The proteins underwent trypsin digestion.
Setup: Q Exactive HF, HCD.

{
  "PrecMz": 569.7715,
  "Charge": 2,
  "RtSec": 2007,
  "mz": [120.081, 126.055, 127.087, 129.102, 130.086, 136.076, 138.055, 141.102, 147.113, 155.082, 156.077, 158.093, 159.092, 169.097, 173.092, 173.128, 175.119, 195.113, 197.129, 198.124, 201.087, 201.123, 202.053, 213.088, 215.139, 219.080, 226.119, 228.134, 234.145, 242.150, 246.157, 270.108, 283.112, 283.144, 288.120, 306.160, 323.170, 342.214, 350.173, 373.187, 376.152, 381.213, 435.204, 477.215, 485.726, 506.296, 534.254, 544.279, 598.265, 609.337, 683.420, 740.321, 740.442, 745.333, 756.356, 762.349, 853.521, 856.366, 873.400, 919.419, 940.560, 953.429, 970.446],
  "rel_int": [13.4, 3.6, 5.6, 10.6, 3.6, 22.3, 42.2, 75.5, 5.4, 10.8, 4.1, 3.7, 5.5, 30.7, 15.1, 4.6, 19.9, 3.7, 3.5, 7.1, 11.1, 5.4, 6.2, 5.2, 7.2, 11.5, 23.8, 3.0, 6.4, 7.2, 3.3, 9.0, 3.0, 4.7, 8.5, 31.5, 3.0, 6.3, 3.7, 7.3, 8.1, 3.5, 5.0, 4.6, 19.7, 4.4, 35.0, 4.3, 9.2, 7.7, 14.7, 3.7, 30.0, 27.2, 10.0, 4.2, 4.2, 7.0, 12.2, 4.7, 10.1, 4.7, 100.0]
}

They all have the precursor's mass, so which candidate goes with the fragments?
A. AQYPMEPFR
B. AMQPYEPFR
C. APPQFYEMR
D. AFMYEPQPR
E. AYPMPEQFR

Option C, APPQFYEMR.

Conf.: 0.99
Identified fragments:
y1 175.119
y2 306.160
y3 435.204
y4 598.265
y5 745.333
y6 873.400
y7 970.446
y7^2 485.726
y8^2 534.254
b2 169.097
y1-17 158.093
y6-17 856.366
y7-17^2 477.215
a2 141.102
internal PP 195.113
internal PQ-28 198.124
internal PQ 226.119
internal PPQ 323.170
internal PQF 373.187
internal PPQFYE 762.349
imm F 120.081
imm Y 136.076